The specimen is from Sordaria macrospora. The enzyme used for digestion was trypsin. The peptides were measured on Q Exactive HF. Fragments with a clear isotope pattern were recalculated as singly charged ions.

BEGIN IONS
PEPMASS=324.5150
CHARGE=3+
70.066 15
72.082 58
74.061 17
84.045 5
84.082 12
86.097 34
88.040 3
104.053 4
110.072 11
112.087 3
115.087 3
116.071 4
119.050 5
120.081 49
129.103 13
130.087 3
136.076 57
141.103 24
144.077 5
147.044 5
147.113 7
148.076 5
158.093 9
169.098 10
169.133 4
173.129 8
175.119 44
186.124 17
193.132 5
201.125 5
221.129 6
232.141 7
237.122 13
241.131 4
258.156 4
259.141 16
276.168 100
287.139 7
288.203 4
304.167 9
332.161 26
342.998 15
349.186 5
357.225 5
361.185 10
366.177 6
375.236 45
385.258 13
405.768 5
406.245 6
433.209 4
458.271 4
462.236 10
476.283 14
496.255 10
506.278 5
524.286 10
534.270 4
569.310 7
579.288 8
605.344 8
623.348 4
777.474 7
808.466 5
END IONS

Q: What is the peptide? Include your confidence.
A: YK[Carbamidomethyl]FTVTR (probable)

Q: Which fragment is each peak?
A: 72.08 -> Imm-V, 74.06 -> Imm-T, 112.09 -> Imm-R-NH3, 120.08 -> Imm-F, 136.08 -> Imm-Y, 158.09 -> y1-NH3, 173.13 -> TV-CO internal, 175.12 -> y1, 201.13 -> TV internal, 258.16 -> y2-H2O, 259.14 -> y2-NH3, 276.17 -> y2, 332.16 -> b2-NH3, 349.19 -> b2, 357.23 -> y3-H2O, 375.24 -> y3, 458.27 -> y4-H2O, 476.28 -> y4, 496.26 -> b3, 579.29 -> b4-H2O, 605.34 -> y5-H2O, 623.35 -> y5, 808.47 -> y6

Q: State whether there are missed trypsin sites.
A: No, none.